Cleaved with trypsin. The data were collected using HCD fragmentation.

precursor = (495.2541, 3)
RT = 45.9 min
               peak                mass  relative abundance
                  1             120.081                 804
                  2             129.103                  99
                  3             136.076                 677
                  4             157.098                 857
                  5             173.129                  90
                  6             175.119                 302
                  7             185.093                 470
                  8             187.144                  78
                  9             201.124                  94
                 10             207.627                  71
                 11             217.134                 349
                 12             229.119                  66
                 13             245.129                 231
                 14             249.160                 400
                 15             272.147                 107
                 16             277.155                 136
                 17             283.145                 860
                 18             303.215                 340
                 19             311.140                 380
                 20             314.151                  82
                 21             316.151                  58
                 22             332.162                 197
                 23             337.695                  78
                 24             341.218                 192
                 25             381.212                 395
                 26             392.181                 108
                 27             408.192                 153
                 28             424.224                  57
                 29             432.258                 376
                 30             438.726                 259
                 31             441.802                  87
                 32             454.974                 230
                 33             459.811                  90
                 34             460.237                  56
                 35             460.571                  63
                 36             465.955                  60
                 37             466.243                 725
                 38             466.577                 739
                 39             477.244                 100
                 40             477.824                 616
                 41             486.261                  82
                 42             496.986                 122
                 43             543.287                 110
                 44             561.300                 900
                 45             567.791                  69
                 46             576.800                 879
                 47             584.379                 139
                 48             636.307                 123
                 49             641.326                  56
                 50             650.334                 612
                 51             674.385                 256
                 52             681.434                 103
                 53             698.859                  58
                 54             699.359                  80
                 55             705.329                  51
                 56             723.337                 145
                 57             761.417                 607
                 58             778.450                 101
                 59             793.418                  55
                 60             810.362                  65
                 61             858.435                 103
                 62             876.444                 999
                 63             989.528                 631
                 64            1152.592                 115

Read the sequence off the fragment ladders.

For precursor m/z 495.2541 and charge 3+: neutral mass 1482.740 Da.

The y ladder begins at 19.018 (water plus a proton) and is read from the C-terminus:
y1 175.119: +156.101 = R
y2 303.215: +128.096 = K
y3 432.258: +129.043 = E
y4 561.300: +129.042 = E
y5 674.385: +113.085 = L/I
y6 761.417: +87.032 = S
y7 876.444: +115.027 = D
y8 989.528: +113.084 = L/I
y9 1152.592: +163.064 = Y
Step from the final y ion to the whole peptide (MH+): 331.16 = an unread stretch

b series, N-terminal end first, starting from the mass of a proton (1.007):
b2 185.093: +184.086 = a gap, perhaps P + S
b3 332.162: +147.069 = F
b(n) 723.337: +391.175 = an unread stretch
b(n) 810.362: +87.025 = S

Sequence with mass gaps: (184.086 Da)FYLDSLEEKR. L stands for leucine or isoleucine, which have the same mass.

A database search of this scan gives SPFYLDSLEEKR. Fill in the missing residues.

Gap 184.086 -> SP (184.085)
The whole peptide comes to 1482.735 Da, against 1482.740 measured.

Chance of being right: 99%
What each peak is: 175.119 = y1, 303.215 = y2, 432.258 = y3, 561.300 = y4, 674.385 = y5, 337.695 = y5 2+, 761.417 = y6, 381.212 = y6 2+, 876.444 = y7, 438.726 = y7 2+, 989.528 = y8, 1152.592 = y9, 576.800 = y9 2+, 650.334 = y10 2+, 698.859 = y11 2+, 466.243 = y11 3+, 185.093 = b2, 332.162 = b3, 723.337 = b6, 810.362 = b7, 207.627 = y3-H2O 2+, 543.287 = y4-H2O, 272.147 = y4-H2O 2+, 858.435 = y7-H2O, 486.261 = y8-H2O 2+, 567.791 = y9-H2O 2+, 641.326 = y10-H2O 2+, 314.151 = b3-H2O, 705.329 = b6-H2O, 157.098 = a2, 173.129 = internal SL-CO, 201.124 = internal SL, 217.134 = internal PF-CO, 229.119 = internal LD, 245.129 = internal PF, 249.160 = internal YL-CO, 277.155 = internal YL, 283.145 = internal FY-CO, 311.140 = internal FY, 316.151 = internal LDS, 392.181 = internal YLD, 408.192 = internal PFY, 424.224 = internal FYL, 636.307 = internal PFYLD, 120.081 = imm(F), 136.076 = imm(Y), 466.577 = y11 3+ isotope, 699.359 = y11 2+ isotope